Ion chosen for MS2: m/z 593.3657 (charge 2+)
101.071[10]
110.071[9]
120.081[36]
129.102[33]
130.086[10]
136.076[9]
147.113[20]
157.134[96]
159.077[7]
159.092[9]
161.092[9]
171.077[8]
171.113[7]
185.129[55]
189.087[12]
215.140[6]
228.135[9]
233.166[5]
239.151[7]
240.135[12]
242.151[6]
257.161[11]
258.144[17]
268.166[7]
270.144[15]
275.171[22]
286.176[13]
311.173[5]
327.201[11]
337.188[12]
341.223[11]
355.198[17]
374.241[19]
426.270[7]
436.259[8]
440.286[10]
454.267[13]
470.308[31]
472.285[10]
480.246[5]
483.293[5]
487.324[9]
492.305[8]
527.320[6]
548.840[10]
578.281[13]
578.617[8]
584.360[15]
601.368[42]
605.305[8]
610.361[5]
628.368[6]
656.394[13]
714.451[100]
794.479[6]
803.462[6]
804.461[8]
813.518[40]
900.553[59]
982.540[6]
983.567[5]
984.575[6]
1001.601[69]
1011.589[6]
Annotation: {"101.071": "imm Q", "129.102": "y1-H2O", "130.086": "y1-NH3", "147.113": "y1", "157.134": "a2", "161.092": "internal TS-CO", "171.077": "internal TS-H2O", "185.129": "b2", "189.087": "internal TS", "215.140": "internal LT", "228.135": "internal LN", "257.161": "y2-H2O", "258.144": "y2-NH3", "268.166": "b3-H2O", "275.171": "y2", "286.176": "b3", "327.201": "internal VLN", "355.198": "b4-H2O", "374.241": "y3", "440.286": "internal VLNL", "454.267": "b5-H2O", "487.324": "y4", "548.840": "y10-H2O++", "584.360": "precursor-H2O++", "601.368": "y5", "714.451": "y6", "794.479": "b8-H2O", "813.518": "y7", "900.553": "y8", "984.575": "y9-NH3", "1001.601": "y9"}
Candidates, best first: {"ALTSVLNLVQK": 0.99}
Modifications: none
Chemical formula: C53H96N14O16
Matched intensity: 71%
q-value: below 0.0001
Organism: Cellulophaga lytica
Measured neutral mass: 1184.717 Da
Order not fixed by the main ion series: A1-L2

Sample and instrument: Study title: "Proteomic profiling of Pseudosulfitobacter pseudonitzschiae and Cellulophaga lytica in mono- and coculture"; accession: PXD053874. Organisms in this study: Cellulophaga lytica and Pseudosulfitobacter pseudonitzschiae. The proteins were cleaved with trypsin. Spectra were acquired by HCD fragmentation; the instrument was Orbitrap Exploris 480.